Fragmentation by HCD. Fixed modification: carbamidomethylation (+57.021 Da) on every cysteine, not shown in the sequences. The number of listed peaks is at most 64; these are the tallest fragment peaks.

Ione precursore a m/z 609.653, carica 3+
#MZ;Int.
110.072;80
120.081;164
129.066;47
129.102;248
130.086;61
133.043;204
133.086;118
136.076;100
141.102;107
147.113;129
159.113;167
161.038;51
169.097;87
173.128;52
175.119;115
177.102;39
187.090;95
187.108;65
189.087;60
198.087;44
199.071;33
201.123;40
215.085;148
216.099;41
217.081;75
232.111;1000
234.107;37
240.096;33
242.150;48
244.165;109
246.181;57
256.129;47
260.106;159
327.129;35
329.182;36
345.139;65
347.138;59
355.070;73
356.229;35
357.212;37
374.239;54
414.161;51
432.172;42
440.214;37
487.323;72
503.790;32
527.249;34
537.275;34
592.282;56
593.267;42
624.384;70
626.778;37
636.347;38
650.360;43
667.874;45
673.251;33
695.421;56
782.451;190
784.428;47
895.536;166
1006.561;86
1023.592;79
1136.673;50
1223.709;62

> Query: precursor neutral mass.
Multiplying (m/z − 1.00728) by 3 gives a neutral mass of 1825.937 Da.

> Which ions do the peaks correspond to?
- imm. H, 110.072
- y1-H2O, 129.102
- y1-NH3, 130.086
- a1, 133.043
- y1, 147.113
- internal VS-CO, 159.113
- internal VS-H2O, 169.097
- internal SL-CO, 173.128
- internal VS, 187.108
- internal SE-CO, 189.087
- internal QS-H2O, 198.087
- internal SE-H2O, 199.071
- internal SL, 201.123
- internal QS, 216.099
- internal SE, 217.081
- a2, 232.111
- internal LQ, 242.150
- y4++, 244.165
- y2, 246.181
- b2, 260.106
- internal SEQ-H2O, 327.129
- internal QSL, 329.182
- internal SEQ, 345.139
- b3, 347.138
- y3-H2O, 356.229
- y3-NH3, 357.212
- y3, 374.239
- internal SEQS, 432.172
- y4, 487.323
- y9-NH3++, 503.790
- y5, 624.384
- y12-NH3++, 667.874
- y6, 695.421
- y7, 782.451
- y14++, 784.428
- y8, 895.536
- y9-NH3, 1006.561
- y9, 1023.592
- y10, 1136.673
- y11, 1223.709

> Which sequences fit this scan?
- CVSEQSLQLSAHLQVK (prob. 99%)

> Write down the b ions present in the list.
b2 and b3.

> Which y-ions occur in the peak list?
y1, y2, y3, y4, y5, y6, y7, y8, y9, y10, y11 and y14.